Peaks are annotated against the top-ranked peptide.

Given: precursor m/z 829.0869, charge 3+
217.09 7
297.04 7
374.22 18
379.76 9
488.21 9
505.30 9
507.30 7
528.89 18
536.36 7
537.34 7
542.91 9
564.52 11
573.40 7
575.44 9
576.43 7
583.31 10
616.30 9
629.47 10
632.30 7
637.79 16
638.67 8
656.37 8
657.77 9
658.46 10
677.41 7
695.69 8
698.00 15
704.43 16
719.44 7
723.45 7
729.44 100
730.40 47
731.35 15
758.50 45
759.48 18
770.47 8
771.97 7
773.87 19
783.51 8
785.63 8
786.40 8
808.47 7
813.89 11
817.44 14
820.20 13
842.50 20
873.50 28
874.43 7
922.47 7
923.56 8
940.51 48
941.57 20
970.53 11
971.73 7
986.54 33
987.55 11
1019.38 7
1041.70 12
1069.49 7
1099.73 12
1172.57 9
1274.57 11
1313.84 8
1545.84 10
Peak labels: 575.44 -> y5; 632.30 -> y6 +G; 729.44 -> y7 +P; 842.50 -> y8 +I; 970.53 -> y9 +Q; 1172.57 -> y11 +MA; 1545.84 -> y14 +PFE; 773.87 -> y14++; 488.21 -> b5; 616.30 -> b6 +K; 940.51 -> b9 +NPI; 1313.84 -> b12 +PFE; 657.77 -> b12++; 758.50 -> b14++ +MA; 922.47 -> b9-H2O; 923.56 -> b9-NH3; 813.89 -> b15-NH3++ or b15-H2O++; 1041.70 -> y10 or y19-NH3++; 941.57 -> b9 isotope; 971.73 -> y9 isotope
Best candidate: GIDTTKNPIPFEMAQIPGPEMAK
Certainty: 99%
Mods: none; Formula: C110H177N27O34S2; Explained intensity: 42%; Bonds covered: 9 of 22; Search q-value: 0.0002; From protein: Acetyl-CoA decarbonylase/synthase complex subunit epsilon (cdhB, F4C0K7); Organism: Methanothrix soehngenii; Precursor neutral mass: 2484.239 Da

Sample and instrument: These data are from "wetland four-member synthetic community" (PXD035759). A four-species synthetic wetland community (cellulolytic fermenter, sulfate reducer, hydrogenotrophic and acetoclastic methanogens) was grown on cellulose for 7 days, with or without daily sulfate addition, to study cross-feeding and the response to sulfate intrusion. Sample details: organism: Ruminiclostridium cellulolyticum + Desulfovibrio vulgaris + Methanospirillum hungatei + Methanosaeta concilii; strain: H10 + Hildenborough + JF-1 + GP6; material: cells (quad-culture cell pellet); medium: modified VM medium with 10 g/L cellulose. Enzymatic digestion was performed using trypsin. The spectra come from LTQ Orbitrap Elite, and fragmentation was by HCD. The fragment scans are low resolution (about ±0.5 m/z).